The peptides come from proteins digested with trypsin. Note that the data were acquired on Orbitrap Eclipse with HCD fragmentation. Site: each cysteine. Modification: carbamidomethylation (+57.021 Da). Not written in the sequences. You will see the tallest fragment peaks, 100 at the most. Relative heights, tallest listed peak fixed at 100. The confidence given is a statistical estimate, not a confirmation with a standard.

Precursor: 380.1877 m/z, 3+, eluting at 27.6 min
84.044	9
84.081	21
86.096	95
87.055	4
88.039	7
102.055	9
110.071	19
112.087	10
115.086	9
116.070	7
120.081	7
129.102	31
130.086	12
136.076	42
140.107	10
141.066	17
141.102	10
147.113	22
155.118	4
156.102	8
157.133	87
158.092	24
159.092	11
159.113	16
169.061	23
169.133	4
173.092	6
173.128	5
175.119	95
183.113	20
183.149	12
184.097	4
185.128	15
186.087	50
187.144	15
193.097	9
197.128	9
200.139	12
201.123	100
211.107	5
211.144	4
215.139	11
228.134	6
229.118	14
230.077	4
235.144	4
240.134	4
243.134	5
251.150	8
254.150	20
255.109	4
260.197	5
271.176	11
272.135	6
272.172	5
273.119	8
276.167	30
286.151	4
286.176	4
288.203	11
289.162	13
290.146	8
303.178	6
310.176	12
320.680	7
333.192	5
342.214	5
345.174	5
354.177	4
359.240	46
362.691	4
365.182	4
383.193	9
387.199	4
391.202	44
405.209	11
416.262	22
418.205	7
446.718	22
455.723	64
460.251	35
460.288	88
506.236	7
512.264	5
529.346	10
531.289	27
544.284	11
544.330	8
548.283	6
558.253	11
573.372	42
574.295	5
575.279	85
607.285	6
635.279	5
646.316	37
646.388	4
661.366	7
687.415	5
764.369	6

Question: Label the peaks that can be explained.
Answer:
E-H2O immonium	84.044
L/I immonium	86.096
a1	88.039
E immonium	102.055
R-NH3 immonium	112.087
Y immonium	136.076
y1-NH3	158.092
y1	175.119
a2	201.123
b2-H2O	211.107
b2	229.118
y2	276.167
y5-NH3²⁺	354.177
y5²⁺	362.691
y3-H2O	387.199
y6²⁺	391.202
y3	405.209
y7-H2O²⁺	446.718
y7²⁺	455.723
int EGYR	506.236
y8²⁺	512.264
y4-NH3	544.284
y6-NH3	764.369

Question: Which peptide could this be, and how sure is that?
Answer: DLEGYRETR
Estimated confidence: near certain
Likely interfering peptide: ANITAIR, 2+, precursor 379.73. Ions: b2 186.087, y2 288.203, y3 359.240, y4 460.288, y5 573.372, y6 687.415